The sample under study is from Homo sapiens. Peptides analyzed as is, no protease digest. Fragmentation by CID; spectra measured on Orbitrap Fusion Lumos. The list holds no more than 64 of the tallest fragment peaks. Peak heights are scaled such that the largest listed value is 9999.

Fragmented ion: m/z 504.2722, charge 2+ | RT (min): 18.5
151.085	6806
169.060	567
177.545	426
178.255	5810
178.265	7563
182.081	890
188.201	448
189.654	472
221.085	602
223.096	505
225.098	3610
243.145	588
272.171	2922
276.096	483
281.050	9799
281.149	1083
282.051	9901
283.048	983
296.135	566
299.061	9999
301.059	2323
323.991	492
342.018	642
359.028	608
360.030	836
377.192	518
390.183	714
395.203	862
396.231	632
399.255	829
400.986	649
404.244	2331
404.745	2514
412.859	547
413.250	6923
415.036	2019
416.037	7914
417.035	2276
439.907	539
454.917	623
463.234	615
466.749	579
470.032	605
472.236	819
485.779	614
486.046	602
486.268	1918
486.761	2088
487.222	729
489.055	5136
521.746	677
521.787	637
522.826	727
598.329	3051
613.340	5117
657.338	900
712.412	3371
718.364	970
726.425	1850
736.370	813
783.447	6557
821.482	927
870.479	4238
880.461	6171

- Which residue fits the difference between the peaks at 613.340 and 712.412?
  The difference is 99.072, which corresponds to valine (V), residue mass 99.068.

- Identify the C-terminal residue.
  Arginine (R)

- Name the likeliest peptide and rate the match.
  HSAVGQGVPR, probability 99%

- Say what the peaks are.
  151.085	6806 [?]
169.060	567 [?]
177.545	426 [?]
178.255	5810 [?]
178.265	7563 [?]
182.081	890 [?]
188.201	448 [?]
189.654	472 [?]
221.085	602 [?]
223.096	505 [?]
225.098	3610 [b2]
243.145	588 [?]
272.171	2922 [y2]
276.096	483 [?]
281.050	9799 [?]
281.149	1083 [?]
282.051	9901 [?]
283.048	983 [?]
296.135	566 [b3]
299.061	9999 [?]
301.059	2323 [?]
323.991	492 [?]
342.018	642 [?]
359.028	608 [?]
360.030	836 [?]
377.192	518 [b4-H2O]
390.183	714 [?]
395.203	862 [b4]
396.231	632 [?]
399.255	829 [?]
400.986	649 [?]
404.244	2331 [?]
404.745	2514 [?]
412.859	547 [?]
413.250	6923 [?]
415.036	2019 [?]
416.037	7914 [?]
417.035	2276 [?]
439.907	539 [?]
454.917	623 [?]
463.234	615 [?]
466.749	579 [?]
470.032	605 [?]
472.236	819 [?]
485.779	614 [?]
486.046	602 [?]
486.268	1918 [?]
486.761	2088 [?]
487.222	729 [?]
489.055	5136 [?]
521.746	677 [?]
521.787	637 [?]
522.826	727 [?]
598.329	3051 [?]
613.340	5117 [y6]
657.338	900 [?]
712.412	3371 [y7]
718.364	970 [b8-H2O]
726.425	1850 [?]
736.370	813 [b8]
783.447	6557 [y8]
821.482	927 [?]
870.479	4238 [y9]
880.461	6171 [?]

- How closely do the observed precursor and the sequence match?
  The calculated m/z is 504.2727, so the error is -1.0 ppm.

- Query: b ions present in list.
  b2, b3, b4 and b8.

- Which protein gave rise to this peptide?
  TBC1 domain family member 1 (TBC1D1, Q86TI0), residues 794 to 803.